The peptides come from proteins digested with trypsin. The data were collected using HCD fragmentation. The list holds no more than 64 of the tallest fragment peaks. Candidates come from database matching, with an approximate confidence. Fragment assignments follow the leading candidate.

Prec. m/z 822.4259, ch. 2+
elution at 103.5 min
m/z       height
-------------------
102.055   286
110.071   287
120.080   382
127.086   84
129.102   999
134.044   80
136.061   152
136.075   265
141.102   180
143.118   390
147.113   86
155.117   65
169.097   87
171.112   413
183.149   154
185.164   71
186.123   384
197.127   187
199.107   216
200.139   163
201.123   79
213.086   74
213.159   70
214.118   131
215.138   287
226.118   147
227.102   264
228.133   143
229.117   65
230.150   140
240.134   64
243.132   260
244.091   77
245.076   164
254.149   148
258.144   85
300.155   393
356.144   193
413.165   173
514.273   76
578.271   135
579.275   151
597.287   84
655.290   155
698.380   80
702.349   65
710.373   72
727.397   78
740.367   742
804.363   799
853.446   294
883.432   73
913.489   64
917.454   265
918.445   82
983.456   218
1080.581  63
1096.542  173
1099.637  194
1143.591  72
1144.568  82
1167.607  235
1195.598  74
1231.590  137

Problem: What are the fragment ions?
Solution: 578.271 -> y4 | 804.363 -> y6 | 917.454 -> y7 | 1144.568 -> y9 | 171.112 -> b2 | 300.155 -> b3 | 727.397 -> b7 | 514.273 -> y4-CH4SO | 740.367 -> y6-CH4SO | 853.446 -> y7-CH4SO | 1080.581 -> y9-CH4SO | 1167.607 -> y10-CH4SO | 597.287 -> b6-NH3 | 710.373 -> b7-NH3 | 143.118 -> a2 | 102.055 -> Imm-E

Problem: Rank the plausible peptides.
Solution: GIEISNLLPEQRM(+15.99)Q [very high]

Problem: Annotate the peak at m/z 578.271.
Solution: The peak at m/z 578.271 belongs to y4, i.e. the last 4 residues (QRMQ), charge 1+.

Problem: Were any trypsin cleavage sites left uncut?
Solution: The count is 1, after R12.

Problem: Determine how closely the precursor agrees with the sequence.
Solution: Calculated m/z 822.4247 implies an error of +1.5 ppm.